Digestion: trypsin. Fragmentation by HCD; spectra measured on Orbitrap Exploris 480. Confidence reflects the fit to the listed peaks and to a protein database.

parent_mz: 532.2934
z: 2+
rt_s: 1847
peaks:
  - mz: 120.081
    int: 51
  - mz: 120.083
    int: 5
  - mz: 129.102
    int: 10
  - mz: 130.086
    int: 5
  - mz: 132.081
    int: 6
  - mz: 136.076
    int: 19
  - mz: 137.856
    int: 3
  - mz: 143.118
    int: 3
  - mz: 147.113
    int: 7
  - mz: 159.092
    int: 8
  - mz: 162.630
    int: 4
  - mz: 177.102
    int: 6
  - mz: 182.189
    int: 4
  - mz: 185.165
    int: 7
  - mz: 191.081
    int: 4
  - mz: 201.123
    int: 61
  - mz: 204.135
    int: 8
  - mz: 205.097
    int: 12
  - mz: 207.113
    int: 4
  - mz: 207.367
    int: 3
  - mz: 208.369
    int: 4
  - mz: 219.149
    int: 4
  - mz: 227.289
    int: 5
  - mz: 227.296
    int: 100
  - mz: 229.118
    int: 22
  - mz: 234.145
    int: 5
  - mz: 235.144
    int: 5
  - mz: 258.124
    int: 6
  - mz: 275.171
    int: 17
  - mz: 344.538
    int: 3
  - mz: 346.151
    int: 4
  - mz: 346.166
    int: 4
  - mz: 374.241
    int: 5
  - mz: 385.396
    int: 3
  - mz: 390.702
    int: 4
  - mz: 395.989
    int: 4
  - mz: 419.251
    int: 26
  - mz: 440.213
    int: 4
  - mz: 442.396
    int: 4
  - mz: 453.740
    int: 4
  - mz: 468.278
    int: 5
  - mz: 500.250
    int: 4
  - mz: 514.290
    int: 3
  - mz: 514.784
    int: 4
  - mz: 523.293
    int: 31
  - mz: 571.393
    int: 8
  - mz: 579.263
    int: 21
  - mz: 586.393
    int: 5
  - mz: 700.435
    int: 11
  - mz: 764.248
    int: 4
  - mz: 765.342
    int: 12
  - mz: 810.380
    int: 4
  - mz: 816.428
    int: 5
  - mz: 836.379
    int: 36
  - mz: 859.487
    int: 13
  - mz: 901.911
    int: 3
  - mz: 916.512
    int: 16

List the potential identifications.
FGGSEIVVAGK
Reliability: near certain, 99%

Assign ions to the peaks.
imm. F: 120.081
parent-H2O++: 523.293
y3: 275.171
y10: 916.512
y9: 859.487
b2: 205.097
y1-H2O: 129.102
y2: 204.135
y1: 147.113
a2: 177.102
y4: 374.241
y6: 586.393
y1-NH3: 130.086